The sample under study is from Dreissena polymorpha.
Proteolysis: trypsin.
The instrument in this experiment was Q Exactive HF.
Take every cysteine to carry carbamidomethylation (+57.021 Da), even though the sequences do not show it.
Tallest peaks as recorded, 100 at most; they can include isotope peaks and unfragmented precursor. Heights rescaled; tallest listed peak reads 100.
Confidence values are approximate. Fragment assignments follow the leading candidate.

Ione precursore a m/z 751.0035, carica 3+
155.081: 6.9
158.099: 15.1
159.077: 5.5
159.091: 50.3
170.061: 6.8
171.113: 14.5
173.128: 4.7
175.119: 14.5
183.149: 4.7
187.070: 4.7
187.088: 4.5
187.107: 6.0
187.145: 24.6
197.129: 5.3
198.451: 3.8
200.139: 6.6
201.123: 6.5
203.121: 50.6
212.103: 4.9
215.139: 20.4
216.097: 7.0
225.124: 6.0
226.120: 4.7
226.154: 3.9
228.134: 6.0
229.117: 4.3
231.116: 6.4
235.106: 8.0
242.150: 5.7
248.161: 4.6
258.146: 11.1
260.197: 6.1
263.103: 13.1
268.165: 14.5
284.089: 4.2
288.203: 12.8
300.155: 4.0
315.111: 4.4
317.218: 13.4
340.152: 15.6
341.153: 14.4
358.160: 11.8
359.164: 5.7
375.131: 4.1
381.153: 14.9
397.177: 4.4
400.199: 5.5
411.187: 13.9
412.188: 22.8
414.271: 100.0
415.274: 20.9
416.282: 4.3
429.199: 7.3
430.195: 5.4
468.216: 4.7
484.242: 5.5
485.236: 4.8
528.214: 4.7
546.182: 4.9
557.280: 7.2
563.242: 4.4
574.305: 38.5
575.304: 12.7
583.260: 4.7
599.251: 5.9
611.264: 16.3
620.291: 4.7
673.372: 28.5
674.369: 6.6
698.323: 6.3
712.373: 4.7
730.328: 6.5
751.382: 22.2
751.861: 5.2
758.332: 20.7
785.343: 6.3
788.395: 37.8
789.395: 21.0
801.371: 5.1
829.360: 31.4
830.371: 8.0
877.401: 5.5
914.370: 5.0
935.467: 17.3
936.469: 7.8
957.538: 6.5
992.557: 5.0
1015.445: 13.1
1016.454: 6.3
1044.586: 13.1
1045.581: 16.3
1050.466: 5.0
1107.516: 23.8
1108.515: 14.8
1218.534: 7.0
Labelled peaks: 260.197: y2 +LK, 317.218: y3 +G, 414.271: y4 +P, 574.305: y5 +C, 673.372: y6 +V, 788.395: y7 +D, 935.467: y8 +F, 1107.516: y10 +GD, 231.116: b2 +MV, 611.264: b5 +NEH, 758.332: b6 +F, 829.360: b7 +A, 1015.445: b8 +W, 557.280: y5-17, 1218.534: y11-18, 203.121: a2, 801.371: a7, 155.081: PG internal, 159.077: EG-28 internal, 171.113: GL internal, 187.070: EG internal, 235.106: DF-28 internal, 263.103: DF internal, 268.165: PGL internal, 315.111: CPG internal, 375.131: DVC internal, 381.153: NEH internal, 159.091: immonium W, 415.274: y4 13C, 575.304: y5 13C, 674.369: y6 13C, 789.395: y7 13C, 830.371: b7 13C, 936.469: y8 13C, 1016.454: b8 13C, 1108.515: y10 13C
Peptide call: MVNEHFAWEGDFDVCPGLK, 99%
Elemental formula: C101H143N25O30S2
Calculated monoisotopic mass: 2249.9874 Da
Precursor error: +0.6 ppm
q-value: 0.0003
From protein: Elongation factor-1 gamma (DPMN_094530, A0A9D4L4W7)
Position in protein: 336-354
Protein's organism: Dreissena polymorpha